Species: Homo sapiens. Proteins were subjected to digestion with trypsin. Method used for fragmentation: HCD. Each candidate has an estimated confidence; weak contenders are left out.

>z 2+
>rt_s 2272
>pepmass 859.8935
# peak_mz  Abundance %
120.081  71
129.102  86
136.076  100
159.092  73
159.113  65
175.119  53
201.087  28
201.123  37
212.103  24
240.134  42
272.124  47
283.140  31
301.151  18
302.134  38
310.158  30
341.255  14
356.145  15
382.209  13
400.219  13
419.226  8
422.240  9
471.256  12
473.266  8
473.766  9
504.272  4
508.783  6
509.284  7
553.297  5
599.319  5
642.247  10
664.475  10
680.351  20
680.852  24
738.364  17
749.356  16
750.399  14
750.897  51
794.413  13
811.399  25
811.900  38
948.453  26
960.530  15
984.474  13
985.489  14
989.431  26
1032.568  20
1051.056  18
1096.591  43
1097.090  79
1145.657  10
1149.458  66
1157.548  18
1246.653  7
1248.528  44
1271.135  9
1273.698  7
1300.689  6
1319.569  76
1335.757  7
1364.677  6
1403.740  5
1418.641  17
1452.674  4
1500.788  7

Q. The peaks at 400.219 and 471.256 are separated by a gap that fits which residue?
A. gap=71.037; residue=alanine (A); residue mass=71.037

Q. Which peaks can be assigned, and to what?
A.
- y1 +R, 175.119
- y4 +C[+57.0215]FC[+57.0215], 642.247
- y7 +SFL, 989.431
- y8 +C[+57.0215], 1149.458
- y9 +V, 1248.528
- y10 +A, 1319.569
- y11 +V, 1418.641
- b4, 301.151
- b5 +V, 400.219
- b6 +A, 471.256
- b3-18, 212.103
- b4-18, 283.140
- b5-18, 382.209
- imm(F), 120.081

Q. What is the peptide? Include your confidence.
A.
#1 AASAVAVC[+57.0215]SFLC[+57.0215]FC[+57.0215]R (0.99)

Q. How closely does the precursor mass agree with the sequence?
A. Calculation gives m/z 859.8942, hence an error of -0.8 ppm.